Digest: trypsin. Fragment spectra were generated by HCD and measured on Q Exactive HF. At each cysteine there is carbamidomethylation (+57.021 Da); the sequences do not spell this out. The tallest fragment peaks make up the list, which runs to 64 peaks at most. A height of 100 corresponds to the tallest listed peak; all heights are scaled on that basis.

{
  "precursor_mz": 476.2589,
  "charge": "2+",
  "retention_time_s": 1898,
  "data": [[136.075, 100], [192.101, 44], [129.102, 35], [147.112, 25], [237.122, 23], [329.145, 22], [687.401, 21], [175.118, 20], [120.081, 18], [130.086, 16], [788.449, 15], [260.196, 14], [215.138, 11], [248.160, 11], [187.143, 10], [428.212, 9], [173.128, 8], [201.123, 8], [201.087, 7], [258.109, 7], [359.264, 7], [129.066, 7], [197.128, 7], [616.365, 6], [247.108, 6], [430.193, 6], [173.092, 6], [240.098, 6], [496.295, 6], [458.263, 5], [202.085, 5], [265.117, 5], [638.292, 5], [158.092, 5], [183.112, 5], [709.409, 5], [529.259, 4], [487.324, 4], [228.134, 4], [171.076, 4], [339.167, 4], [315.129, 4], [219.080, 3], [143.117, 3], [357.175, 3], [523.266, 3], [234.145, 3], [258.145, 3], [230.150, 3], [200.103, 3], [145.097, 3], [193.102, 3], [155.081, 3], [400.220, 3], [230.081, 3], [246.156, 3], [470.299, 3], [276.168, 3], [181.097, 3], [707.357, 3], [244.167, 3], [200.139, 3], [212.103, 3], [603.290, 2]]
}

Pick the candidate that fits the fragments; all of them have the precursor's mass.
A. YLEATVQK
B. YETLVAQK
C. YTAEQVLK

Option: C; peptide: YTAEQVLK.

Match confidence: 99%
Peak labels: y1-18 = 129.102, y1-17 = 130.086, immonium Y = 136.075, internal TA-28 = 145.097, y1 = 147.112, internal TA-18 = 155.081, internal TA = 173.092, internal QV-28 = 200.139, internal AE = 201.087, internal QV = 228.134, a2 = 237.122, internal EQ-18 = 240.098, y4^2 = 244.167, b2-18 = 247.108, internal EQ = 258.109, y2 = 260.196, b2 = 265.117, internal AEQ = 329.145, internal EQV-18 = 339.167, internal EQV = 357.175, y3 = 359.264, internal AEQV = 428.212, internal TAEQ = 430.193, y4-17 = 470.299, y4 = 487.324, y5 = 616.365, y6 = 687.401, y7 = 788.449